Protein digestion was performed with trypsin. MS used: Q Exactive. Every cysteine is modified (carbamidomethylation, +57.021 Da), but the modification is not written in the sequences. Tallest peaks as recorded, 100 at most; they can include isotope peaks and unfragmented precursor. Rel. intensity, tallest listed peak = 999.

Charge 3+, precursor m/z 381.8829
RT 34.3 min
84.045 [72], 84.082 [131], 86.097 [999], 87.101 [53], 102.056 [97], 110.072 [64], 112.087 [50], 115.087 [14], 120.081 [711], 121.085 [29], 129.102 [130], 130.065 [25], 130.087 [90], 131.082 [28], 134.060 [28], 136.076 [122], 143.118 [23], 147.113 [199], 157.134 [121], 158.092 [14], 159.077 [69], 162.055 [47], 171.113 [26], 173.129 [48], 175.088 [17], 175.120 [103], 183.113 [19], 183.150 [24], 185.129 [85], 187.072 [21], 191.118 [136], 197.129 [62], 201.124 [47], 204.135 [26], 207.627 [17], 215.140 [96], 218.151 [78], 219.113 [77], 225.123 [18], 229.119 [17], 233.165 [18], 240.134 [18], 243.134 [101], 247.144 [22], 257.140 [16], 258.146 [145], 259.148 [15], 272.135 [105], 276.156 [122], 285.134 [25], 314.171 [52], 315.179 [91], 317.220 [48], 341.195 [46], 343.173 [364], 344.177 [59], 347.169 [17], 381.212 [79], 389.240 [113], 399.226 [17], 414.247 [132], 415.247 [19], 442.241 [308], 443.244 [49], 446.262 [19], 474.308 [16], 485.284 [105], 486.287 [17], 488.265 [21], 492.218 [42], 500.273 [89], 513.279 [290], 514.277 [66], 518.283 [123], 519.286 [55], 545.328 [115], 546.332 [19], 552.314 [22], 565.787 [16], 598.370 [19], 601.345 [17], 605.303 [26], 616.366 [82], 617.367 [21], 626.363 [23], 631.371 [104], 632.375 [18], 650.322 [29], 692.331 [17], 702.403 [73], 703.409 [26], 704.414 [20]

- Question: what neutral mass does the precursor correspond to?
  1142.627 Da [(m/z − 1.00728) × 3].

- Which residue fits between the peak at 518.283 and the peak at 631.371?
  Measured gap 113.088 versus residue mass 113.084: a match to leucine or isoleucine (L/I).

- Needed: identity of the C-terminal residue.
  Lysine [K].

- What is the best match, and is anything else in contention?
  RDAVALEIEK
Estimated confidence: 0.99

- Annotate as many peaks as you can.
  84.045,imm. E-H2O
84.082,imm. K-NH3
86.097,imm. L/I
87.101,imm. L/I 13C
102.056,imm. E
112.087,imm. R-NH3
129.102,y1-H2O
130.087,y1-NH3
143.118,int AV-CO
147.113,y1
157.134,int AL-CO
159.077,int DA-CO
171.113,int AV
185.129,int AL
187.072,int DA
215.140,int LE-CO
225.123,int LE-H2O
243.134,int LE
257.140,b5^2+
258.146,y2-H2O
259.148,y2-H2O 13C
272.135,b2
276.156,y2
314.171,int ALE
315.179,a3
343.173,b3
344.177,b3 13C
389.240,y3
414.247,a4
415.247,a4 13C
442.241,b4
443.244,b4 13C
485.284,a5
486.287,a5 13C
500.273,y4-H2O
513.279,b5
518.283,y4
519.286,y4 13C
598.370,a6
626.363,b6
631.371,y5
632.375,y5 13C
702.403,y6
703.409,y6 13C
704.414,y6 13C2